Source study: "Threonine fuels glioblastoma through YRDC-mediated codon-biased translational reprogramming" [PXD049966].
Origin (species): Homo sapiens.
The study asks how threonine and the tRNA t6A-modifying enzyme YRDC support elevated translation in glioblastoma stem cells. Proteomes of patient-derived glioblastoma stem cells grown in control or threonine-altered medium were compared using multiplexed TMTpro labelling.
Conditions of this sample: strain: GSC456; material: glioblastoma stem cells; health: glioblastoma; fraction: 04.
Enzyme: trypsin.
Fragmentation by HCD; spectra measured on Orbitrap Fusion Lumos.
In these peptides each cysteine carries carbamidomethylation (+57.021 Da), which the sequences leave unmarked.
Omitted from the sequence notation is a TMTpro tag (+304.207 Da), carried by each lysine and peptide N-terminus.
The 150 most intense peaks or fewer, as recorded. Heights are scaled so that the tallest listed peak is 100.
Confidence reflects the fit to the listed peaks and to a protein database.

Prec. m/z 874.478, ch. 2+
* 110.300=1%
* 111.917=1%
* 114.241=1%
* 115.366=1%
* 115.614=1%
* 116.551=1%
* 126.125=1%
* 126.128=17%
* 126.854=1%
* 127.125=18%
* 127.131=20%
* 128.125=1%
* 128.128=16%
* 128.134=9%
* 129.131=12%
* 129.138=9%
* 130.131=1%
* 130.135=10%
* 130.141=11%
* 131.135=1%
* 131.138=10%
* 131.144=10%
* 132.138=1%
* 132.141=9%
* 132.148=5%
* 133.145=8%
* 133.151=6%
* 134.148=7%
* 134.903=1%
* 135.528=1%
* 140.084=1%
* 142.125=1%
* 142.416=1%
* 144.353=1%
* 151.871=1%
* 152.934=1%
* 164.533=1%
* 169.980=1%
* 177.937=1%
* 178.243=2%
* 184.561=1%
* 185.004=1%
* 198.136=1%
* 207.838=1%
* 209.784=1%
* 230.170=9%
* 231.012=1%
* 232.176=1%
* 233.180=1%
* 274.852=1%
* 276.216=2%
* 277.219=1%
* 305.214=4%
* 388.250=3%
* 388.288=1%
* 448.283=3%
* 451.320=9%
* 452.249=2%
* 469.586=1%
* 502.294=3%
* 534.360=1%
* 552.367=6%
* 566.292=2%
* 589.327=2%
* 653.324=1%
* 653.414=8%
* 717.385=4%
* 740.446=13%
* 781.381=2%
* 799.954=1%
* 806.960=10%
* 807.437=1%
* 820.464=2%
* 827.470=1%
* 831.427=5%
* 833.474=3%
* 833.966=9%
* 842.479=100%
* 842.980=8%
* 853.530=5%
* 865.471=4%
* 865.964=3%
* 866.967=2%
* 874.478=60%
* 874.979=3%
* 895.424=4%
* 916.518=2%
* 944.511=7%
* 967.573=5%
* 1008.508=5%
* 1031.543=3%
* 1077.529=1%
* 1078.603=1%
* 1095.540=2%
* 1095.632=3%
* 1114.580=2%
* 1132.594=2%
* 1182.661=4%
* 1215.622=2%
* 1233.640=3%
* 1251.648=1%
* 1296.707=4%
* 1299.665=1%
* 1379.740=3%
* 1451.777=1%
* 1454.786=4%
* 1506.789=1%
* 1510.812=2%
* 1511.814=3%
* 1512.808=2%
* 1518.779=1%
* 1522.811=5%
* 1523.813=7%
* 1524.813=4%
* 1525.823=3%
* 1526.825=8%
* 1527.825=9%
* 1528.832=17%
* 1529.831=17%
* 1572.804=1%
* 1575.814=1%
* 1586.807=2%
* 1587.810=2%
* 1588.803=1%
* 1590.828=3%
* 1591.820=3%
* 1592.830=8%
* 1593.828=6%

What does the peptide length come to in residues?
Length: 10 residues.

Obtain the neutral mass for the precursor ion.
Mass (neutral) 1746.941 Da, computed as (m/z − 1.00728) × 2.

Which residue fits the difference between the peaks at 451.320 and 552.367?
A residue mass of 101.048, that of threonine (T), matches the observed gap of 101.047.

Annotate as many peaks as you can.
451.32  y1 +K
552.37  y2 +T
653.41  y3 +T
740.45  y4 +S
853.53  y5 +L
967.57  y6 +N
1095.63  y7 +Q
1182.66  y8 +S
1296.71  y9 +N
452.25  b1 +M[Oxidation]
566.29  b2 +N
653.32  b3 +S
781.38  b4 +Q
895.42  b5 +N
1008.51  b6 +L
1095.54  b7 +S
534.36  y2-H2O
1078.60  y7-NH3
502.29  b2-CH4SO
589.33  b3-CH4SO
717.39  b4-CH4SO
831.43  b5-CH4SO
944.51  b6-CH4SO
1031.54  b7-CH4SO
1077.53  b7-H2O
1132.59  b8-CH4SO
1233.64  b9-CH4SO
842.48  precursor-CH4SO++
865.47  precursor-H2O++
874.48  precursor++
305.21  cleaved tag
126.13  tag reporter
126.13  tag reporter
127.13  tag reporter
127.13  tag reporter
128.13  tag reporter
128.13  tag reporter
128.13  tag reporter
129.13  tag reporter
129.14  tag reporter
130.13  tag reporter
130.14  tag reporter
130.14  tag reporter
131.14  tag reporter
131.14  tag reporter
131.14  tag reporter
132.14  tag reporter
132.14  tag reporter
132.15  tag reporter
133.15  tag reporter
133.15  tag reporter
134.15  tag reporter
842.98  precursor-CH4SO++ 13C
874.98  precursor++ 13C

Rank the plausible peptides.
1) M[Oxidation]NSQNLSTTK | 99%

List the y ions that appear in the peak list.
y1, y2, y3, y4, y5, y6, y7, y8 and y9.